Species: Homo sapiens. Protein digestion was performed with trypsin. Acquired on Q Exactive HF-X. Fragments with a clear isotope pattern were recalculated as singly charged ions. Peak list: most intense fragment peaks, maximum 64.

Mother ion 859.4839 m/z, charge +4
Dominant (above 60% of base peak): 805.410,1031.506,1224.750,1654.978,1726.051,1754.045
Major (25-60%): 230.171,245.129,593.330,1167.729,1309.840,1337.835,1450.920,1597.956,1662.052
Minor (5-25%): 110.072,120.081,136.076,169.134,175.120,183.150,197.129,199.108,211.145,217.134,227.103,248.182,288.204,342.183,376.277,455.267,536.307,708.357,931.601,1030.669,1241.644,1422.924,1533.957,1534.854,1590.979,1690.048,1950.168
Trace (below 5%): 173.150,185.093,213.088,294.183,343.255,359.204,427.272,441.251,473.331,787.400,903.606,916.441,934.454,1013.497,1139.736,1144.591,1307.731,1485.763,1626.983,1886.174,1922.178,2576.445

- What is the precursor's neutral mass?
  The m/z less the proton mass (1.00728), all multiplied by 4, is 3433.906 Da.

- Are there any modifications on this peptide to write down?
  Yes, specifically a TMT 6/10/11-plex tag on the N-terminus, a TMT 6/10/11-plex tag on K3, oxidation on M11, carbamidomethylation on C25 and a TMT 6/10/11-plex tag on K26.

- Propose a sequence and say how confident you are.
  [+229.1629]-SSK[+229.1629]AVVHGILM[+15.9949]GVPVPFPIPEPDGC[+57.0215]K[+229.1629] - confident, 99%

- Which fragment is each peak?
  110.072 (imm. H), 120.081 (imm. F), 169.134 (int. VP-CO), 183.150 (int. PI-CO), 185.093 (int. PD-CO), 197.129 (int. VP), 199.108 (int. PE-CO), 211.145 (int. PI), 213.088 (int. PD), 217.134 (int. PF-CO), 227.103 (int. PE), 230.171 (whole tag), 245.129 (int. PF), 294.183 (int. PVP), 342.183 (int. PFP), 376.277 (y1), 441.251 (int. PVPF), 455.267 (int. PFPI), 536.307 (y2), 593.330 (y3), 708.357 (y4), 787.400 (y5-H2O), 805.410 (y5), 903.606 (a5), 916.441 (y6-H2O), 931.601 (b5), 934.454 (y6), 1013.497 (y7-H2O), 1030.669 (b6), 1031.506 (y7), 1139.736 (a7), 1144.591 (y8), 1167.729 (b7), 1224.750 (b8), 1241.644 (y9), 1309.840 (a9), 1337.835 (b9), 1422.924 (a10), 1450.920 (b10), 1485.763 (y11), 1533.957 (b11-CH4SO), 1590.979 (b12-CH4SO), 1597.956 (b11), 1626.983 (a12), 1654.978 (b12), 1690.048 (b13-CH4SO), 1726.051 (a13), 1754.045 (b13), 1886.174 (b15-CH4SO), 1922.178 (a15), 1950.168 (b15)

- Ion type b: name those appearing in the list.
  b5, b6, b7, b8, b9, b10, b11, b12, b13 and b15.